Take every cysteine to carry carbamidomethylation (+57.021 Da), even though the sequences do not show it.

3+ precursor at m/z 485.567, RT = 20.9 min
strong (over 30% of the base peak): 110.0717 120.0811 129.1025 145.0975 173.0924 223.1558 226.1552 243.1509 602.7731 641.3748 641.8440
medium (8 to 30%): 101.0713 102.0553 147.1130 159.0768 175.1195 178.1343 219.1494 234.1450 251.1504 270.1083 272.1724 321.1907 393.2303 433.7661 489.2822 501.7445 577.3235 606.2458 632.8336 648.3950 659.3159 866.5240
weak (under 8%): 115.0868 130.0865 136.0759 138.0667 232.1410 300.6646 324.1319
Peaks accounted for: 175.1195 -> y1 +R; 272.1724 -> y2 +P; 243.1509 -> y4^2 +GR; 300.6646 -> y5^2 +N(+0.98); 501.7445 -> y8^2 +ICE; 602.7731 -> y10^2 +SD; 659.3159 -> y11^2 +I; 251.1504 -> b2 +HI; 223.1558 -> a2; 102.0553 -> E immonium; 110.0717 -> H immonium
Top hit: HISDICEN(+0.98)GRPR
Probability correct: 0.98
Modified residues: deamidation on N8
Intensity explained: 38%
Bond coverage: 7 of 11
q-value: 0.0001
Protein match: Disintegrin and metalloproteinase domain-containing protein 22 (Adam22, Q9R1V6)
Protein positions: 818-829
Protein's organism: Mus musculus
Order not shown by the fragments: S3-D4, I5-E7, G9-R10

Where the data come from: Source species: Mus musculus. Sample conditions: material: brain tryptic digest; dose: 100 ng peptide injected. Enzyme used for proteolysis: trypsin. The fragmentation method was HCD, and the measurements were made on Q Exactive.